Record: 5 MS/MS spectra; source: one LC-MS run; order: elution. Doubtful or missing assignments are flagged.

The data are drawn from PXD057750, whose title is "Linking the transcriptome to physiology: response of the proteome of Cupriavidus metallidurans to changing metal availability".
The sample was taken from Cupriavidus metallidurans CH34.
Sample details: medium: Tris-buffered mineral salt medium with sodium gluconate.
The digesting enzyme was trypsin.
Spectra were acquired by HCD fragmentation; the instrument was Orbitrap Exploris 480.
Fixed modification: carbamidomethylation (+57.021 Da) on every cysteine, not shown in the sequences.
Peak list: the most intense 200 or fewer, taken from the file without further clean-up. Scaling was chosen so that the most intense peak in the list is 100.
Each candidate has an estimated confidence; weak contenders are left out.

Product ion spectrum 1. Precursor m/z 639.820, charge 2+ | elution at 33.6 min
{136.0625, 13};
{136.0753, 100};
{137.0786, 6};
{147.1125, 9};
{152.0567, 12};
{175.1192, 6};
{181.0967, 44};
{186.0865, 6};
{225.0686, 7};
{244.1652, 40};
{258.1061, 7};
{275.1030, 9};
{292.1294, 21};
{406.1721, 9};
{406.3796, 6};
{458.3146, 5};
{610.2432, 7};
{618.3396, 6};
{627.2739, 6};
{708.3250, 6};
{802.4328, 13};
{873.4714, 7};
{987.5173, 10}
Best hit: YQNADGSVTVPK 0.90
Organism: Cupriavidus metallidurans
Neutral mass: 1277.625 Da
Stretches of unproven order: Y1-Q2, D5-V10
Peaks accounted for: 147.1125 y_1, 244.1652 y_2, 802.4328 y_8, 873.4714 y_9, 987.5173 y_10, 292.1294 b_2, 406.1721 b_3, 275.1030 b_2-NH3, 186.0865 NA internal, 136.0753 imm Y, 137.0786 imm Y iso1

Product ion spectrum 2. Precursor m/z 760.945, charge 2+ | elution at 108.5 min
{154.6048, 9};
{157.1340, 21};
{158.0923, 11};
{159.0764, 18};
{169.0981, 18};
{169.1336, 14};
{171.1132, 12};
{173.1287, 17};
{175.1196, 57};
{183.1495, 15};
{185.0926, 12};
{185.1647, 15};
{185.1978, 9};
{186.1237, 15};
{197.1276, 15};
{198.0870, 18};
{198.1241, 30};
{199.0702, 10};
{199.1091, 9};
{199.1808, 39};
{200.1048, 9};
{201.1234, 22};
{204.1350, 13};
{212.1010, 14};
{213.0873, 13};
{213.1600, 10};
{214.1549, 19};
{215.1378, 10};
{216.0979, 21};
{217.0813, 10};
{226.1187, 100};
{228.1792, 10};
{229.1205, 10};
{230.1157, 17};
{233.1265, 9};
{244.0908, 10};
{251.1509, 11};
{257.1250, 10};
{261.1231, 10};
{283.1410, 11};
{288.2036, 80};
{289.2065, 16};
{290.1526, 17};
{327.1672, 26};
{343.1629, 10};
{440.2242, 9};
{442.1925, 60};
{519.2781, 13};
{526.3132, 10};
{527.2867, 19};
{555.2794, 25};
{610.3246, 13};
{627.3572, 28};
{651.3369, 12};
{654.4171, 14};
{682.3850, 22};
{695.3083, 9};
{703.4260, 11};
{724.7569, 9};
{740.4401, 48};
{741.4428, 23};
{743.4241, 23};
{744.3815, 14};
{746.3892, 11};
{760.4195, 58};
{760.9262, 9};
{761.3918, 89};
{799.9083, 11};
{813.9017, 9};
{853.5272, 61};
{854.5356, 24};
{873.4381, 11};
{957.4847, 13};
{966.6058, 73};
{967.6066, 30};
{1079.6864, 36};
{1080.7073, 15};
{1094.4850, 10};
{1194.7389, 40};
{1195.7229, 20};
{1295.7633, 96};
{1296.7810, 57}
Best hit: PQTDIIILTHLTR 0.99
Organism: Cupriavidus metallidurans
Neutral mass: 1519.875 Da
Stretches of unproven order: P1-Q2, H10-T12
Peaks accounted for: 175.1196 y_1, 526.3132 y_4, 627.3572 y_5, 740.4401 y_6, 853.5272 y_7, 966.6058 y_8, 1079.6864 y_9, 1194.7389 y_10, 1295.7633 y_11, 226.1187 b_2, 327.1672 b_3, 442.1925 b_4, 555.2794 b_5, 158.0923 y_1-NH3, 610.3246 y_5-NH3, 703.4260 y_12-H2O++, 651.3369 b_6-NH3, 198.1241 a_2, 527.2867 a_5, 197.1276 LT-H2O internal, 199.0702 TD-H2O internal, 201.1234 DI-CO internal, 212.1010 QT-H2O internal, 215.1378 LT internal, 217.0813 TD internal, 229.1205 DI internal, 230.1157 QT internal, 251.1509 HL internal, 741.4428 y_6 iso1, 854.5356 y_7 iso1, 967.6066 y_8 iso1

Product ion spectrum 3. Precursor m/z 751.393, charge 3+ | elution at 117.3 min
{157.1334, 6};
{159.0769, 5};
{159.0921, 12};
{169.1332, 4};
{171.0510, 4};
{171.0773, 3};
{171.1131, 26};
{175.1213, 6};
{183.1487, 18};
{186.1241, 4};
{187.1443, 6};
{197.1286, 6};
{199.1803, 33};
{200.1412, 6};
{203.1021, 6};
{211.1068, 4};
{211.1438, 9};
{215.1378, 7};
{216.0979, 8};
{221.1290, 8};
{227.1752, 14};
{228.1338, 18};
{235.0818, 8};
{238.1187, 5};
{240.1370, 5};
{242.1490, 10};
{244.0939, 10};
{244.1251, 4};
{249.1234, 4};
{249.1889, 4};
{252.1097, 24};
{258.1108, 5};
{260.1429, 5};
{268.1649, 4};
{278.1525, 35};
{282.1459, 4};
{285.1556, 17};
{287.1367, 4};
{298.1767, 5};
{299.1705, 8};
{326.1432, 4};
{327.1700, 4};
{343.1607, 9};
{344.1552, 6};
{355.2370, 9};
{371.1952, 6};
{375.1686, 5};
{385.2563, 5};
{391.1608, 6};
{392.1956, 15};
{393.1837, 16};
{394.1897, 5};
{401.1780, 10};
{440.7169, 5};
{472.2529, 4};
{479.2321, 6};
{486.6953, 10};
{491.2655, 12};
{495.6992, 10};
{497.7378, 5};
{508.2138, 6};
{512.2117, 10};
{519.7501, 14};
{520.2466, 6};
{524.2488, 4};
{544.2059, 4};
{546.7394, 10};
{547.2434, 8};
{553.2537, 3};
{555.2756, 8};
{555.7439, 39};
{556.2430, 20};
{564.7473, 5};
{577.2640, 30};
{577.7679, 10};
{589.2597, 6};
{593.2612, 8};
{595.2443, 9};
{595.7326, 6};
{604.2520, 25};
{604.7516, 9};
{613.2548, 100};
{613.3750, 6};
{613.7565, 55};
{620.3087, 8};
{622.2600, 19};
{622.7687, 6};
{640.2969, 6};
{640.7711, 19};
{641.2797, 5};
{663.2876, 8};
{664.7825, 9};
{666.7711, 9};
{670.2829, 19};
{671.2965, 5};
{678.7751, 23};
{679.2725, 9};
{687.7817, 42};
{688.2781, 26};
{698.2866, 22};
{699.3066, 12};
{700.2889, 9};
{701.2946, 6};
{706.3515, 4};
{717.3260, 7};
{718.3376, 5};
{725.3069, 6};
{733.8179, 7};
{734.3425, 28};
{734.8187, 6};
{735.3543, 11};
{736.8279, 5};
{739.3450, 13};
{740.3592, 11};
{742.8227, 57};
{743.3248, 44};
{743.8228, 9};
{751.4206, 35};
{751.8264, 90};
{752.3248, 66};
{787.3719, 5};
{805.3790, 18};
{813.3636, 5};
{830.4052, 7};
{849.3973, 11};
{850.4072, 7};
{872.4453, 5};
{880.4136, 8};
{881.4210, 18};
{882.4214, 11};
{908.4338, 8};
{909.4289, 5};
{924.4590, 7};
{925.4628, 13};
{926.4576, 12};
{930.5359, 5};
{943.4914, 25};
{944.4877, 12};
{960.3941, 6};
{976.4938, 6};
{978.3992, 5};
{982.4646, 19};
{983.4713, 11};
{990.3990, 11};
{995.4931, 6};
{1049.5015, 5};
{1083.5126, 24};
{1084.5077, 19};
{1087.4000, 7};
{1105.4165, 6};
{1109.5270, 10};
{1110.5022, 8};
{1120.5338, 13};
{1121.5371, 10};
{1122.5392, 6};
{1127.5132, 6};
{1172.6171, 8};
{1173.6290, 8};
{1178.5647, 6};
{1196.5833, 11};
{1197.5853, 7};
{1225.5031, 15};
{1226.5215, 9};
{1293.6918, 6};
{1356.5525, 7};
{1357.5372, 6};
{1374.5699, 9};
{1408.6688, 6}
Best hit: LIQSQSTNAILTTFNEVNMK 0.99
Organism: Cupriavidus metallidurans
Neutral mass: 2251.157 Da
Stretches of unproven order: S4-N8, M19-K20
Peaks accounted for: 278.1525 y_2, 392.1956 y_3, 491.2655 y_4, 620.3087 y_5, 734.3425 y_6, 881.4210 y_7, 982.4646 y_8, 1083.5126 y_9, 1196.5833 y_10, 227.1752 b_2, 355.2370 b_3, 872.4453 b_8, 943.4914 b_9, 260.1429 y_2-H2O, 375.1686 y_3-NH3, 717.3260 y_6-NH3, 1178.5647 y_10-H2O, 925.4628 b_9-H2O, 199.1803 a_2, 287.1367 TNA internal, 299.1705 NAI internal, 326.1432 QSQ-H2O internal, 343.1607 NEV internal, 344.1552 QSQ internal, 391.1608 FNE internal, 882.4214 y_7 iso1, 944.4877 b_9 iso1, 983.4713 y_8 iso1, 1084.5077 y_9 iso1, 1197.5853 y_10 iso1

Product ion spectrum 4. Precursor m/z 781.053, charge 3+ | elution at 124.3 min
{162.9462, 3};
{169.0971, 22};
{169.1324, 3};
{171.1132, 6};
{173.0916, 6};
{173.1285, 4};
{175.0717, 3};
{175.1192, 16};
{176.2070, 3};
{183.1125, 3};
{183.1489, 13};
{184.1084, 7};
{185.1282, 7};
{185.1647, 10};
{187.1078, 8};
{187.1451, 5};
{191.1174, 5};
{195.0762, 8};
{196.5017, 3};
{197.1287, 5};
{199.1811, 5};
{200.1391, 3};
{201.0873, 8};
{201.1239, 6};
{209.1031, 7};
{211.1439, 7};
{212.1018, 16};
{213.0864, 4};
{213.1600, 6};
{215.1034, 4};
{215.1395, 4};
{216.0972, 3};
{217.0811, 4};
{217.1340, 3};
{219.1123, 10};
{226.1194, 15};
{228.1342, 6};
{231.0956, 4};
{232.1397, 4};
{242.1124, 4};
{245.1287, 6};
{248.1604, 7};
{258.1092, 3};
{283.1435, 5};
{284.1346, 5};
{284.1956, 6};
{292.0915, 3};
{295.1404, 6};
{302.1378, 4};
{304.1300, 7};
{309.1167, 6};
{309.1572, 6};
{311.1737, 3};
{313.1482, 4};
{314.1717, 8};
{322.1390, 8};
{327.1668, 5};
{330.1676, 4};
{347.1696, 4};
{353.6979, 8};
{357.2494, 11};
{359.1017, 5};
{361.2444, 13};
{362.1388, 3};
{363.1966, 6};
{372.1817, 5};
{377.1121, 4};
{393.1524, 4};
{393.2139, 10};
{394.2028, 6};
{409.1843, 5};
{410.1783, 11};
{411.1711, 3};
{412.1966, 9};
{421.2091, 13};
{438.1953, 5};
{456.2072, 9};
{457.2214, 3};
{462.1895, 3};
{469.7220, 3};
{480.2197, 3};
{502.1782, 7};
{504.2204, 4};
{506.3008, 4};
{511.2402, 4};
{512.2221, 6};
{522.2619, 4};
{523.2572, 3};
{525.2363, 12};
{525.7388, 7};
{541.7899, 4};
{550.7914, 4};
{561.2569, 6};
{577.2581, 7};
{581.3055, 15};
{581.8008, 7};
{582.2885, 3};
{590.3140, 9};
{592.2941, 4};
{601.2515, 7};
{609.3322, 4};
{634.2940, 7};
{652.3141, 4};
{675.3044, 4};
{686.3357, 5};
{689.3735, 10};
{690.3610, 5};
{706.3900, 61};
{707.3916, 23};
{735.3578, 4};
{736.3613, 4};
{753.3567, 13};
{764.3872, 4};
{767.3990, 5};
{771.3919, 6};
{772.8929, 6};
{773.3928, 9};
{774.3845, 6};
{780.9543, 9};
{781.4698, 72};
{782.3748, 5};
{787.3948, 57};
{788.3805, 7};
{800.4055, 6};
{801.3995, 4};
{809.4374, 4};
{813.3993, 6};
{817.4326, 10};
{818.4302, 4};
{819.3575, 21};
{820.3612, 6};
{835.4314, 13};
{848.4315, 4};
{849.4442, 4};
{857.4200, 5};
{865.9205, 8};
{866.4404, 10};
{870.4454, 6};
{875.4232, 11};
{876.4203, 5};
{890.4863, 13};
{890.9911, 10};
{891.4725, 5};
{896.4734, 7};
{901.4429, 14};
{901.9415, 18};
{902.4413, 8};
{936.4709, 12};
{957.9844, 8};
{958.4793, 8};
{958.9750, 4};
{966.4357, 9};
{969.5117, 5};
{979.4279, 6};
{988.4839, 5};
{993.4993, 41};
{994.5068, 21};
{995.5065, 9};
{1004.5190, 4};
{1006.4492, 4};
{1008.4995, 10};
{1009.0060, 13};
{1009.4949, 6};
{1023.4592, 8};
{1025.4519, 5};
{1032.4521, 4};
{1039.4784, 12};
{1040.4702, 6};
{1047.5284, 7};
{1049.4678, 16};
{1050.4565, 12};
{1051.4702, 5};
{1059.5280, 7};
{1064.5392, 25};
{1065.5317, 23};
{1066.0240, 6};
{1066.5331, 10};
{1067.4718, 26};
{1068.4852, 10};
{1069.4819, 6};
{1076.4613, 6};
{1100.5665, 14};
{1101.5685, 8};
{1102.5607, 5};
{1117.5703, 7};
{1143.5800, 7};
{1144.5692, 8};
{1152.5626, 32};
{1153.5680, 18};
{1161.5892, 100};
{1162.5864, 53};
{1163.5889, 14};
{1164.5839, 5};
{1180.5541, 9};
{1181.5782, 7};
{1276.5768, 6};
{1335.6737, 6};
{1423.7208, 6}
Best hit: NPNTLAADFTIPAGTEPFVSTR with a sodium ion in place of a proton (+21.982 Da) (unlocalised) 0.90
Organism: Cupriavidus metallidurans
Neutral mass: 2340.137 Da
Peaks accounted for: 175.1192 y_1, 363.1966 y_3, 609.3322 y_5, 706.3900 y_6, 353.6979 y_6++, 835.4314 y_7, 936.4709 y_8, 993.4993 y_9, 1064.5392 y_10, 1161.5892 y_11, 581.3055 y_11++, 865.9205 y_16++, 901.4429 y_17++, 957.9844 y_18++, 1008.4995 y_19++, 212.1018 b_2, 819.3575 b_8, 966.4357 b_9, 1067.4718 b_10, 1180.5541 b_11, 689.3735 y_6-NH3, 817.4326 y_7-H2O, 1047.5284 y_10-NH3, 1143.5800 y_11-H2O, 1144.5692 y_11-NH3, 857.4200 y_16-NH3++, 195.0762 b_2-NH3, 309.1167 b_3-NH3, 409.1843 b_4-H2O, 522.2619 b_5-H2O, 523.2572 b_5-NH3, 1049.4678 b_10-H2O, 1050.4565 b_10-NH3, 184.1084 a_2, 1039.4784 a_10, 1152.5626 a_11, 169.0971 PA internal, 183.1489 IP-CO internal, 185.1282 LA internal, 187.1078 VS internal, 187.1451 TL-CO internal, 197.1287 TL-H2O internal, 211.1439 IP internal, 213.0864 TE-H2O internal, 215.1395 TL internal, 216.0972 NT internal, 217.1340 PF-CO internal, 226.1194 PAG internal, 231.0956 TE internal, 245.1287 PF internal, 295.1404 PNT-H2O internal, 313.1482 PNT internal, 327.1668 PAGT internal, 456.2072 PAGTE internal, 707.3916 y_6 iso1, 818.4302 y_7-H2O iso1, 820.3612 b_8 iso1, 901.9415 y_17++ iso1, 902.4413 y_17++ iso2, 958.4793 y_18++ iso1, 958.9750 y_18++ iso2, 994.5068 y_9 iso1, 995.5065 y_9 iso2, 1009.0060 y_19++ iso1, 1153.5680 a_11 iso1, 1162.5864 y_11 iso1, 1163.5889 y_11 iso2, 1164.5839 y_11 iso3

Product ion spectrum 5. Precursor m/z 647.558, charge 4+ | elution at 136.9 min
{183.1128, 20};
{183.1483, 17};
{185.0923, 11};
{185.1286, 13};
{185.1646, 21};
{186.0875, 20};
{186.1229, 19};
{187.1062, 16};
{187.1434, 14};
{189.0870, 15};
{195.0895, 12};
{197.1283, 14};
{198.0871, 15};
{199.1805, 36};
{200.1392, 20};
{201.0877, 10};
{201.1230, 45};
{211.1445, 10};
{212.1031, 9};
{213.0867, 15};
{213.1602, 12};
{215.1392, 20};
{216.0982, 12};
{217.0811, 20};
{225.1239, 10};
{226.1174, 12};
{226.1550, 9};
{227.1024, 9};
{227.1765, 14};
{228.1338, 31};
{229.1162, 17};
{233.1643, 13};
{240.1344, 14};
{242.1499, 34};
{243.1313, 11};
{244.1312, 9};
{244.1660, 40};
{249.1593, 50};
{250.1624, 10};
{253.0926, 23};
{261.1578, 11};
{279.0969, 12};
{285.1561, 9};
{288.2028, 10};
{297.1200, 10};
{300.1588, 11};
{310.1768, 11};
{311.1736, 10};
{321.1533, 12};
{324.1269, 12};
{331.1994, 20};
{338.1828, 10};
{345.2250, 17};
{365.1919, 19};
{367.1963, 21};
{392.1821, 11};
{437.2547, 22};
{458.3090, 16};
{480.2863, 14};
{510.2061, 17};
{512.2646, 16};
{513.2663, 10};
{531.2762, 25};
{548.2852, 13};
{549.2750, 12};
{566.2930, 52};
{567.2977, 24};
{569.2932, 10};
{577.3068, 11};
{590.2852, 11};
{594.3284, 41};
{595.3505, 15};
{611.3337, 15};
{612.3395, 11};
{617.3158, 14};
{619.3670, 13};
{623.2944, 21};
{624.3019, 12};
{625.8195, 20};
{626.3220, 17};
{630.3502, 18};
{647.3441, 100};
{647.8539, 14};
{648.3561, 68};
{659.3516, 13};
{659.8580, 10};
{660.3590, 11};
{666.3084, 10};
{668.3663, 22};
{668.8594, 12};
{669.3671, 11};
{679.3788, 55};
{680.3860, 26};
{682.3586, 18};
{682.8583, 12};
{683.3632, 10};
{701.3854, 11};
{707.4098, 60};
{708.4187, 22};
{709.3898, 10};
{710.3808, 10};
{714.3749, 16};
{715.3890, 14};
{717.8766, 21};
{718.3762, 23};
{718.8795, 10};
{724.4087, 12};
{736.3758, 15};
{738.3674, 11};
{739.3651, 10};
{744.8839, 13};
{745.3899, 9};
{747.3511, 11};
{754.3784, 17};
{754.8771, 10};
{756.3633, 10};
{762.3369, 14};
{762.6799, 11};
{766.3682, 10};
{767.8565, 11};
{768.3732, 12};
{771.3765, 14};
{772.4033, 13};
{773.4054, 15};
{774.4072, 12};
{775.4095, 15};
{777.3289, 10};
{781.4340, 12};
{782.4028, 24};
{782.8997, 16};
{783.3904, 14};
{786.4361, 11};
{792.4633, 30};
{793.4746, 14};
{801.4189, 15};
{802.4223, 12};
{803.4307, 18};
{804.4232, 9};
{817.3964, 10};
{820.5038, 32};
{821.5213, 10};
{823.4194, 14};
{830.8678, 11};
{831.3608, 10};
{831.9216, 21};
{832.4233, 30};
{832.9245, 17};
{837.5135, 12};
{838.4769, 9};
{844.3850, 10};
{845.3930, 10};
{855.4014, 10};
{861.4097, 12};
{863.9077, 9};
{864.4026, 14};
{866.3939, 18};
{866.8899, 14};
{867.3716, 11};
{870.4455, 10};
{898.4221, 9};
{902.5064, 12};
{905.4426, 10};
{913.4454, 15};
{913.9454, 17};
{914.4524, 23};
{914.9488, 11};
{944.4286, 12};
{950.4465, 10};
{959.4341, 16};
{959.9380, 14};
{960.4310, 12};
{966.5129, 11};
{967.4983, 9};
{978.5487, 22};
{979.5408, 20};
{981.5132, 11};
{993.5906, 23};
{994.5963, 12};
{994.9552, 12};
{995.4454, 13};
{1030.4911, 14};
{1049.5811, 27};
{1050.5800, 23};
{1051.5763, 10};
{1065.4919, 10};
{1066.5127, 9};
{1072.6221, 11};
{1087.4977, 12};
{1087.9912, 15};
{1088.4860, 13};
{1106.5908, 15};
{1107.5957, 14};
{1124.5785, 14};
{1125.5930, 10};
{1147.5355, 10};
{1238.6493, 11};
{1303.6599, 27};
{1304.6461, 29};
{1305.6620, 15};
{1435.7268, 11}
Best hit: TALQNAASVASLMLTTDCAVAESPK plus a calcium ion in place of two protons (+37.947 Da), site not determined 0.40
Neutral mass: 2586.203 Da
Peaks accounted for: 244.1660 y_2, 331.1994 y_3, 531.2762 y_5, 630.3502 y_6, 701.3854 y_7, 861.4097 y_8, 830.8678 y_15++, 866.3939 y_16++, 959.4341 y_18++, 994.9552 y_19++, 1030.4911 y_20++, 1087.4977 y_21++, 226.1550 y_2-H2O, 844.3850 y_8-NH3, 950.4465 y_18-H2O++, 845.3930 y_8-NH3 iso1, 866.8899 y_16++ iso1, 959.9380 y_18++ iso1, 960.4310 y_18++ iso2, 1087.9912 y_21++ iso1, 1088.4860 y_21++ iso2